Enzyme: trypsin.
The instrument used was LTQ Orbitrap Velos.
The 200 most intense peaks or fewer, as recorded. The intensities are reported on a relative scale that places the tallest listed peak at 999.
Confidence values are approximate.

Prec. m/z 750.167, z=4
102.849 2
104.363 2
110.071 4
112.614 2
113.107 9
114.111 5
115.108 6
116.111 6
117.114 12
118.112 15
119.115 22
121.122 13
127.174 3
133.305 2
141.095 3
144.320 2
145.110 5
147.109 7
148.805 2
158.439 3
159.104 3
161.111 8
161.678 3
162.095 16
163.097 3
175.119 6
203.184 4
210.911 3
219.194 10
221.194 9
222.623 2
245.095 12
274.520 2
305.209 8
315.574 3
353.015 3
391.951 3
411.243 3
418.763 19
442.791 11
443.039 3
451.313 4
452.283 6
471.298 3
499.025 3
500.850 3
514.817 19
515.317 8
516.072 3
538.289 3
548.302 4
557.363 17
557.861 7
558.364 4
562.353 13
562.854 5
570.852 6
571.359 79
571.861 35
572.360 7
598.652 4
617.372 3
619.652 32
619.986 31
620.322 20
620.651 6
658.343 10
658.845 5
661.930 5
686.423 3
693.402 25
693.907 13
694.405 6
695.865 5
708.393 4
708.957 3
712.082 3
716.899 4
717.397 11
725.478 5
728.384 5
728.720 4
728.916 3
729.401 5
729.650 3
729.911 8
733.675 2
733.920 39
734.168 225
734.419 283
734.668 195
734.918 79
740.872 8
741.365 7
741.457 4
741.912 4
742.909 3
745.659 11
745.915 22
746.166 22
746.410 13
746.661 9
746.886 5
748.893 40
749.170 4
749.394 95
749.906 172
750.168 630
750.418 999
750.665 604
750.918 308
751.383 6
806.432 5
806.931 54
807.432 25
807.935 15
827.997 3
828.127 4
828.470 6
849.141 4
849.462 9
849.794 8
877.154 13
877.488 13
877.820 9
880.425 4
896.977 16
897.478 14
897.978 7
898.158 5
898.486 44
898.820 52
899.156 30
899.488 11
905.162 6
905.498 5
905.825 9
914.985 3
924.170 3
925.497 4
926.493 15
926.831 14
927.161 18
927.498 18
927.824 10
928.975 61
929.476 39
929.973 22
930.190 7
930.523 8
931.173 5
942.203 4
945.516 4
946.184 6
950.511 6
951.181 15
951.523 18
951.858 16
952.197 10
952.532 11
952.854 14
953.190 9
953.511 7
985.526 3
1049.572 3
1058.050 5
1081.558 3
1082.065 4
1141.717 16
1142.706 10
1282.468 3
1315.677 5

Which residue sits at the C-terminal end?
It is arginine (R).

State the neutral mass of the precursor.
From (m/z − 1.00728) × 4 we get 2996.639 Da.

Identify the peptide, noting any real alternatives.
[iTRAQ8plex]-FK[iTRAQ8plex]GSIPM[Oxidation]PSIGYGSDK[iTRAQ8plex]QTR
ID confidence: very high, 99%

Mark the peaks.
113.11  reporter ion
114.11  reporter ion
115.11  reporter ion
116.11  reporter ion
117.11  reporter ion
118.11  reporter ion
119.12  reporter ion
121.12  reporter ion
175.12  y1
305.21  cleaved tag
418.76  y4^2
442.79  b2^2
452.28  b1
471.30  b3^2
514.82  b4^2
515.32  b4^2 iso1
538.29  y12^3
548.30  y7^2
562.35  b5-H2O^2
562.85  b5-H2O^2 iso1
571.36  b5^2
571.86  b5^2 iso1
572.36  b5^2 iso2
619.65  y14^3
619.99  y14^3 iso1
620.32  y14^3 iso2
620.65  y14^3 iso3
658.34  y9^2
658.85  y9^2 iso1
693.40  b7^2
693.91  b7^2 iso1
694.41  b7^2 iso2
734.17  parent-CH4SO^4
734.42  parent-CH4SO^4 iso1
734.67  parent-CH4SO^4 iso2
734.92  parent-CH4SO^4 iso3
745.66  parent-H2O^4
745.92  parent-NH3^4
746.17  parent-NH3^4 iso1
746.41  parent-NH3^4 iso2
746.66  parent-NH3^4 iso3
750.17  parent^4
750.42  parent^4 iso1
750.67  parent^4 iso2
750.92  parent^4 iso3
806.93  y12^2
807.43  y12^2 iso1
807.94  y12^2 iso2
849.46  y18^3
849.79  y18^3 iso1
896.98  y14-CH4SO^2
897.48  y14-CH4SO^2 iso1
897.98  y14-CH4SO^2 iso2
928.98  y14^2
929.48  y14^2 iso1
929.97  y14^2 iso2
953.51  y15-CH4SO^2
985.53  y15^2
1081.56  b15^2
1082.07  b15^2 iso1
1141.72  b5
1315.68  y9

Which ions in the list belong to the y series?
y1, y4, y7, y9, y12, y14, y15 and y18.

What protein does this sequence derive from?
60S ribosomal protein L32 (PTTT1_LOCUS40310, A0A8J9X6K8), residues 50 to 68.